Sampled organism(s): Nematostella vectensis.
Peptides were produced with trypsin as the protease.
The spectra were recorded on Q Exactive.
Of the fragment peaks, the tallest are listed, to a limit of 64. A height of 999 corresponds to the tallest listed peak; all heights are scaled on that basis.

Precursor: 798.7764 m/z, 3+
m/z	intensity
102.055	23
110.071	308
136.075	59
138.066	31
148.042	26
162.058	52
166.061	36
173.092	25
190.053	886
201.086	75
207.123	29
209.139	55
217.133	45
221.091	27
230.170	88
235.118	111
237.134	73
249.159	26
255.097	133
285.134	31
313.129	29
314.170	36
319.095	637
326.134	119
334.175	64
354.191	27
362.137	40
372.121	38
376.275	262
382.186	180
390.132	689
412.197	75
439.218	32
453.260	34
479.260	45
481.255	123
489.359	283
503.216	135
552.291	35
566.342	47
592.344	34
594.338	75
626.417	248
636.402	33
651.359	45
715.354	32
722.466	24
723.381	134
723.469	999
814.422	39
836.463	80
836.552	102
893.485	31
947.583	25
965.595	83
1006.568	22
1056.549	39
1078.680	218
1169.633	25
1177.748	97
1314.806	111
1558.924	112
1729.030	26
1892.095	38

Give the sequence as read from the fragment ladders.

Precursor record: m/z 798.7764 | charge 3+ | neutral mass 2393.307 Da.

y ions: C-terminus first, starting mass water plus a proton (19.018):
y1 376.275: +357.257 = K(+229.16)
y2 489.359: +113.084 = L/I
y3 626.417: +137.058 = H
y4 723.469: +97.052 = P
y5 836.552: +113.083 = L/I
y6 965.595: +129.043 = E
y7 1078.680: +113.085 = L/I
y8 1177.748: +99.068 = V
y9 1314.806: +137.058 = H
y11 1558.924: +244.118 = possibly F + P, or L/I + M
y13 1729.030: +170.106 = possibly A + V, or G + L/I
y14 1892.095: +163.065 = Y
Gap from the last y ion to MH+: 502.22 = an open gap

b ladder as read from the N-terminus, with a proton (1.007) as the base:
b1 190.053: +189.046 = M(+15.99) with the terminal +42.01
b2 319.095: +129.042 = E
b3 390.132: +71.037 = A
b4 503.216: +113.084 = L/I

Putting the steps together: (ac)-M(ox)EALY<gap 170.106><gap 244.118>HVLELPHLK(tmt). This is not a full sequence. Leu and Ile weigh the same, so both are written L.

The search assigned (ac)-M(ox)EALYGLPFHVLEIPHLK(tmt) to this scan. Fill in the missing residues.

GL weighs 170.106, for the gap of 170.106.
PF weighs 244.121, for the gap of 244.118.
The whole peptide comes to 2393.302 Da, against 2393.307 measured.

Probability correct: 0.99
Matched peaks: 102.055 is immonium E, 110.071 is immonium H, 136.075 is immonium Y, 162.058 is a1, 173.092 is internal EA-CO, 190.053 is b1, 201.086 is internal EA, 207.123 is internal PH-CO, 209.139 is internal HV-CO, 221.091 is internal YG, 230.170 is whole tag, 235.118 is internal PH, 237.134 is internal HV, 255.097 is b2-CH4SO, 285.134 is internal FH, 314.170 is internal EAL, 319.095 is b2, 326.134 is b3-CH4SO, 334.175 is internal LYG, 362.137 is a3, 372.121 is b3-H2O, 376.275 is y1, 382.186 is internal PFH, 390.132 is b3, 439.218 is b4-CH4SO, 479.260 is internal HVLE, 481.255 is internal PFHV, 489.359 is y2, 503.216 is b4, 594.338 is internal PFHVL, 626.417 is y3, 715.354 is b12++, 723.381 is internal PFHVLE, 723.469 is y4, 836.552 is y5, 947.583 is y6-H2O, 965.595 is y6, 1078.680 is y7, 1177.748 is y8, 1314.806 is y9, 1558.924 is y11, 1729.030 is y13, 1892.095 is y14